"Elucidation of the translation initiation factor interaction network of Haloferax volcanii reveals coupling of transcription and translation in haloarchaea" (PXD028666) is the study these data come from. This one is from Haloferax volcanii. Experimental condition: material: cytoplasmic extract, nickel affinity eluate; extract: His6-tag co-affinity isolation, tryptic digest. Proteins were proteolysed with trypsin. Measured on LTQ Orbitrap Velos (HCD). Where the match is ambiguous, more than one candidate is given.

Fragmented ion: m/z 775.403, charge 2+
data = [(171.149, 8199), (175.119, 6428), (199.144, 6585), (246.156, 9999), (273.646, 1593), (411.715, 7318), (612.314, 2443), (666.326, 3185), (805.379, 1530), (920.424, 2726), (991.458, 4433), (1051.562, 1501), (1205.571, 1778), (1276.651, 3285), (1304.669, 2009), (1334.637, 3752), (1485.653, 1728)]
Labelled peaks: [(175.119, "y1 +R"), (246.156, "y2 +A"), (666.326, "y5 +YQE"), (411.715, "y6²⁺ +R"), (199.144, "b2 +VV"), (920.424, "y7-NH3"), (991.458, "y8-NH3"), (1334.637, "y11-NH3"), (171.149, "a2")]
Interpretation: VVETLADRYQEAR
Confidence: 0.90
Could also be: -
Calculated mass: 1548.7896 Da | Matched intensity: 77% | Cleavages seen: 5 of 12 | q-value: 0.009 | Order not fixed by the main ion series: E3-D7, Y9-E11